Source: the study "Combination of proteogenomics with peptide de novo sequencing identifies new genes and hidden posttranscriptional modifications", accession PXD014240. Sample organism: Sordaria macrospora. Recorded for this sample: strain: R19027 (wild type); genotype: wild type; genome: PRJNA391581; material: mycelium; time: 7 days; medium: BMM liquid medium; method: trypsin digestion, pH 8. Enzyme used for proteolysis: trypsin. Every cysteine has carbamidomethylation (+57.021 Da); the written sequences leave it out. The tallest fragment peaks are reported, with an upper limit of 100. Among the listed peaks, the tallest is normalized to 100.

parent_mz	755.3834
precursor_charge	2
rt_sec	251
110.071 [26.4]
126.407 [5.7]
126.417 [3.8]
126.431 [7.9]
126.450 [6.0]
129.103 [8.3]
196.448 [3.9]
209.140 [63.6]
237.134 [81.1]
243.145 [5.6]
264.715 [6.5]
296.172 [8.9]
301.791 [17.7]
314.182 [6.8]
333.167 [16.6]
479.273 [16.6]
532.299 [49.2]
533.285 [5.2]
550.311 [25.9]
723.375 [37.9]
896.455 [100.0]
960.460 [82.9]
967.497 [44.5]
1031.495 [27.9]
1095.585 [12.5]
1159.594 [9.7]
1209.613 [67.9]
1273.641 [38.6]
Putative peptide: HVNKAPANGGELM[Oxidation]R 90%
Elemental formula: C62H104N22O20S
Mass error: +0.3 ppm
Intensity explained: 78%
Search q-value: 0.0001
Protein's organism: Sordaria macrospora
Measured neutral mass: 1508.752 Da
Order not fixed by the main ion series: H1-V2, P6-R14
Annotated peaks: 110.071 = imm(H) | 209.140 = a2 | 237.134 = b2 | 243.145 = NK internal | 314.182 = NKA internal | 333.167 = b3-H2O | 479.273 = b4 | 532.299 = b5-H2O | 533.285 = b5-NH3 | 550.311 = b5 | 896.455 = y9-CH4SO | 960.460 = y9 | 967.497 = y10-CH4SO | 1031.495 = y10 | 1095.585 = y11-CH4SO | 1159.594 = y11 | 1273.641 = y12